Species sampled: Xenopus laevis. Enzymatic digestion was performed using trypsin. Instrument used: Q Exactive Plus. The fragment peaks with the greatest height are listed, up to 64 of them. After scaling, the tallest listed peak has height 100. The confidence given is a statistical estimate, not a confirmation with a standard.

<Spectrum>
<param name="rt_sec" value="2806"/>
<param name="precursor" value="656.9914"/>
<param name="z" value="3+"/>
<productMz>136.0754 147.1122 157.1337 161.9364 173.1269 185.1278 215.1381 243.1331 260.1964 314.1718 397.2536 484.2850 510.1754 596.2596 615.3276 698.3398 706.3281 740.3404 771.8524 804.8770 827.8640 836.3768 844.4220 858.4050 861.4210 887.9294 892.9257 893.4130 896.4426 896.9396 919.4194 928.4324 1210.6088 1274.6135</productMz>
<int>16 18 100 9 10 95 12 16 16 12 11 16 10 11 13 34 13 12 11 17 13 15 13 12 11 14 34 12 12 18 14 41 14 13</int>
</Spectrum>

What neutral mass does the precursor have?
Mass (neutral) 1967.952 Da, computed as (m/z − 1.00728) × 3.

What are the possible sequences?
IAIEM(ox)HGTLEDQMSHLK, probability 95%

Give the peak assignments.
147.1122 -> y1 | 157.1337 -> a2 | 185.1278 -> b2 | 215.1381 -> TL internal | 243.1331 -> IE internal | 260.1964 -> y2 | 314.1718 -> AIE internal | 397.2536 -> y3 | 484.2850 -> y4 | 615.3276 -> y5 | 698.3398 -> y12++ | 771.8524 -> y13++ | 827.8640 -> y14-NH3++ | 836.3768 -> y14++ | 858.4050 -> y7 | 892.9257 -> y15++ | 919.4194 -> y16-H2O++ | 928.4324 -> y16++

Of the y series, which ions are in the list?
y1, y2, y3, y4, y5, y7, y12, y13, y14, y15 and y16.

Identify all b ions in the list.
b2.

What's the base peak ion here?
The annotation at m/z 157.1337 is a2, which stands for the first 2 residues (IA), charge 1+, minus CO.

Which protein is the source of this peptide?
Actinin alpha 4 S homeolog isoform X2 (actn4.S, A0A8J1LN98), residues 668 to 684 (not unique: other genes encoding it, 3).